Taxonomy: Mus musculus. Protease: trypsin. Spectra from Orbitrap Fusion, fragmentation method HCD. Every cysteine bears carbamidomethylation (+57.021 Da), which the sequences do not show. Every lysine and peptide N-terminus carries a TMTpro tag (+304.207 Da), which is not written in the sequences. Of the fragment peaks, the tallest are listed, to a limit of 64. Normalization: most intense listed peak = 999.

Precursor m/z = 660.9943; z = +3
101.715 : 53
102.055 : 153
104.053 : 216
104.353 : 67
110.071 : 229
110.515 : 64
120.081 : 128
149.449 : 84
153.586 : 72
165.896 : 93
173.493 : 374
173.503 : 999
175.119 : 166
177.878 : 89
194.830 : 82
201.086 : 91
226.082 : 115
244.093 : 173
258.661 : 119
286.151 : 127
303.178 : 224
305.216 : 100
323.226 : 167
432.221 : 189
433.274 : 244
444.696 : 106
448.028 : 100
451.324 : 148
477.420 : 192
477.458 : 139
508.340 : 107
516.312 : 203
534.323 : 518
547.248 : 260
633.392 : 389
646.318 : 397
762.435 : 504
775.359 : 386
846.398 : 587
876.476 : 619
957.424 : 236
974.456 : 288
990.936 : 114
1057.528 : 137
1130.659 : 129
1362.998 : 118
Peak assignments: 876.48 (b5) | 846.40 (y7) | 534.32 (b2) | 762.44 (b4) | 646.32 (y5) | 633.39 (b3) | 775.36 (y6) | 974.46 (y8) | 547.25 (y4) | 433.27 (b1) | 957.42 (y8-NH3) | 303.18 (y2) | 104.05 (imm(M)) | 516.31 (b2-H2O) | 432.22 (y3) | 244.09 (EN internal) | 175.12 (y1) | 102.06 (imm(E)) | 286.15 (y2-NH3) | 226.08 (EN-H2O internal) | 305.22 (whole tag) | 201.09 (AE internal)
Call: QTVENMQAEVDEQR, confident
PTMs: only the fixed ones; Molecular formula: C74[13C]7H134N22[15N]2O31S; Error: +3.4 ppm; Intensity explained: 61%; Bonds covered: 13 of 13; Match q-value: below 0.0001; Taxon: Mus musculus; Observed mass: 1979.961 Da